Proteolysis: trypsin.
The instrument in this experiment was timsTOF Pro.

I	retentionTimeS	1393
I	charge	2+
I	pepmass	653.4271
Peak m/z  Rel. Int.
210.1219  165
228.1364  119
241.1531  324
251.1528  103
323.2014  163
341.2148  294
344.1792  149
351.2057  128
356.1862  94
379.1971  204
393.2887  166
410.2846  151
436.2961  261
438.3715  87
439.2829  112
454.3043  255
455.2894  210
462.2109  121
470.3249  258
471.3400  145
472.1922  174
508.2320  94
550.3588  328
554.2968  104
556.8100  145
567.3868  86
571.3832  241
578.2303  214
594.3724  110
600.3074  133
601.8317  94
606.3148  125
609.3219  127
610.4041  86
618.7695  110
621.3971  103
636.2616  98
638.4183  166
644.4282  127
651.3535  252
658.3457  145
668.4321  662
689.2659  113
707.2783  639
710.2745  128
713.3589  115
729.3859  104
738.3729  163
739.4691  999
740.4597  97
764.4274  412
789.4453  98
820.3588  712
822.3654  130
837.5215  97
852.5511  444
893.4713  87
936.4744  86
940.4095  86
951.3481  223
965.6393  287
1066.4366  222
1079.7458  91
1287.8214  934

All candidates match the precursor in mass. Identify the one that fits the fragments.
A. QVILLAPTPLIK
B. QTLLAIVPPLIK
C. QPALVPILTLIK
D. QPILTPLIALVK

It's A: QVILLAPTPLIK. Matched b and y ions per candidate: 11 for A, 3 for B, 0 for C and 0 for D.

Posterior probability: 99%
Interpreted peaks: b2-H2O at 210.1219; b2 at 228.1364; b3-H2O at 323.2014; b3 at 341.2148; b4-H2O at 436.2961; b4 at 454.3043; y4 at 470.3249; b5-NH3 at 550.3588; b5 at 567.3868; y5 at 571.3832; b6-NH3 at 621.3971; b6 at 638.4183; prec-H2O 2+ at 644.4282; y6 at 668.4321; y7 at 739.4691; y8 at 852.5511; y9 at 965.6393